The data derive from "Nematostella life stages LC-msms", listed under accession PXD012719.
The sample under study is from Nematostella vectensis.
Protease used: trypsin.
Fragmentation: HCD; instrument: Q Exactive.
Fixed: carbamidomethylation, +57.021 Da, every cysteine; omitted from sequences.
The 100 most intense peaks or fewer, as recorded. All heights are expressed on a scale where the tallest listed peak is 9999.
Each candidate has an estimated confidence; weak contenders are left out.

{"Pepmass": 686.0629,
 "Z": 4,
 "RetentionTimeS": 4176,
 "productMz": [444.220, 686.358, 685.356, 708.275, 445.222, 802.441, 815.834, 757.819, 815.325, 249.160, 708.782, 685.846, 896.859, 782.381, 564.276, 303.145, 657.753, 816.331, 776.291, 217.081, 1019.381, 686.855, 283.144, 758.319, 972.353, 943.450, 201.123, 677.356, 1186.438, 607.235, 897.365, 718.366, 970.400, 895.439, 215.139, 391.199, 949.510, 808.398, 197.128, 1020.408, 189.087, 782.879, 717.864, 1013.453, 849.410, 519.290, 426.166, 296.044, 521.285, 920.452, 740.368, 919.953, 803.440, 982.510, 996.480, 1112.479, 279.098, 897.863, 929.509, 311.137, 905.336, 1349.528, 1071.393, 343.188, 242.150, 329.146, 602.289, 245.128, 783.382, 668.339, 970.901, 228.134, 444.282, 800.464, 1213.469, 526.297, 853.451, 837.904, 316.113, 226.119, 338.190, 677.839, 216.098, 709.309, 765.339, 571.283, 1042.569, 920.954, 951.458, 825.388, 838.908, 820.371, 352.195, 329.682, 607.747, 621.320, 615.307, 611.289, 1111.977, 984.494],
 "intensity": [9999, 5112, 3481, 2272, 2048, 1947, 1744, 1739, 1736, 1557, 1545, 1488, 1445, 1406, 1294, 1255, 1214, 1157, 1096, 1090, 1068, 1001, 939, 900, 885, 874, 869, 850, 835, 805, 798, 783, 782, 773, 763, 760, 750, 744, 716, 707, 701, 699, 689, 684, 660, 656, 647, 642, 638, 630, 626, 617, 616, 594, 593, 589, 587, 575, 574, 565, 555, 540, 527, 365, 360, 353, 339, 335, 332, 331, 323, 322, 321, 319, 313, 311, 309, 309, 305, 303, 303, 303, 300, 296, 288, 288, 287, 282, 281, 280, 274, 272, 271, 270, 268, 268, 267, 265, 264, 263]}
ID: IYKNPSVFYDVTTGHNEGCDPGDR
Confidence: very strong, 99%
Molecular formula: C118H173N33O41S; Mass error: +1.4 ppm; Explained intensity: 50%; Cleavages seen: 14 of 23; Source protein: Tripeptidyl-peptidase 1 (NEMVEDRAFT_v1g242624, A7S3J9); Protein's organism: Nematostella vectensis; Observed mass: 2740.222 Da; Stretches of unproven order: I1-N4, G14-H15, G18-D20, P21-R24
Ion assignments: 201.123 is internal VT, 249.160 is a2, 279.098 is internal YD, 283.144 is internal FY-CO, 311.137 is internal FY, 343.188 is b6-H2O++, 352.195 is b6++, 426.166 is internal FYD, 444.220 is y4, 445.222 is y4 13C, 519.290 is b4, 607.235 is y11++, 657.753 is y12++, 708.275 is y13++, 708.782 is y13++ 13C, 709.309 is y19+++, 757.819 is y14++, 758.319 is y14++ 13C, 776.291 is y7, 802.441 is b7, 803.440 is b7 13C, 815.325 is y15++, 815.834 is y15++ 13C, 816.331 is y15++ 13C2, 896.859 is y16++, 897.365 is y16++ 13C, 897.863 is y16++ 13C2, 905.336 is y8, 949.510 is b8, 970.400 is y17++, 970.901 is y17++ 13C, 1019.381 is y9, 1111.977 is y20++, 1112.479 is y20++ 13C, 1213.469 is y11